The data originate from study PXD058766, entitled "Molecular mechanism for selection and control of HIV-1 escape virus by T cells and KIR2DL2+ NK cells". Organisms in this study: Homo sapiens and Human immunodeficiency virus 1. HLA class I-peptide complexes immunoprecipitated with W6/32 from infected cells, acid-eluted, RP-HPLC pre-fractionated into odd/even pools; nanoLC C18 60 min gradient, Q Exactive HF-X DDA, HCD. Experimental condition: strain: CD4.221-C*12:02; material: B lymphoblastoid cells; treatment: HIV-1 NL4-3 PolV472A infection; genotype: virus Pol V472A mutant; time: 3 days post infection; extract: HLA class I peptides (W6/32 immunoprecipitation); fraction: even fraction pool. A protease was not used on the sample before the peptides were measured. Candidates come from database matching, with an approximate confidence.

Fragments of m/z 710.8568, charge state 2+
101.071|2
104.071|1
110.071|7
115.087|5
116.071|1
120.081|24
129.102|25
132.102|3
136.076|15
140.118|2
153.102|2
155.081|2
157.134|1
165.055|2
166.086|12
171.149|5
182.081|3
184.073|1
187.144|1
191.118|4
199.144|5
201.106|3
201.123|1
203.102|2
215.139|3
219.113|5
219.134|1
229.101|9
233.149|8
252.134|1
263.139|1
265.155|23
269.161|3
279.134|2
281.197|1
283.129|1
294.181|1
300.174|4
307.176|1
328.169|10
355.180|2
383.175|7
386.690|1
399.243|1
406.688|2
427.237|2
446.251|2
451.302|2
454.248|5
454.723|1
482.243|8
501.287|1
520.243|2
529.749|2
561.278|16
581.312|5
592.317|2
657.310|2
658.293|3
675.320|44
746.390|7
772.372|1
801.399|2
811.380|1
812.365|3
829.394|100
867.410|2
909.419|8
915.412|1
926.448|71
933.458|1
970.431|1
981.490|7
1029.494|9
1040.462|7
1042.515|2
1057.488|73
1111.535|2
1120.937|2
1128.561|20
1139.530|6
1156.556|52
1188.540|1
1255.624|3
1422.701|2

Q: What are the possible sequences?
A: RAFADNPGPMVVF (prob. 99%)

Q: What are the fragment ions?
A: immonium F = 120.08, PG internal = 155.08, y1 = 166.09, VV-CO internal = 171.15, AF-CO internal = 191.12, VV internal = 199.14, PM-CO internal = 201.11, AF internal = 219.11, PM internal = 229.10, PGP internal = 252.13, y2 = 265.16, PMV internal = 328.17, PGPM internal = 383.18, b7++ = 386.69, b8-NH3++ = 406.69, PMVV internal = 427.24, b4 = 446.25, b9-H2O++ = 454.72, PGPMV internal = 482.24, b10-H2O++ = 520.24, b5 = 561.28, PGPMVV internal = 581.31, y5 = 592.32, b6-H2O = 657.31, b6-NH3 = 658.29, b6 = 675.32, y7 = 746.39, b7 = 772.37, a8 = 801.40, b8-H2O = 811.38, b8-NH3 = 812.37, b8 = 829.39, b9-NH3 = 909.42, b9 = 926.45, a10 = 1029.49, b10-NH3 = 1040.46, b10 = 1057.49, a11 = 1128.56, b11-NH3 = 1139.53, b11 = 1156.56, b12 = 1255.62

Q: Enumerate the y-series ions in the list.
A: y1, y2, y5 and y7.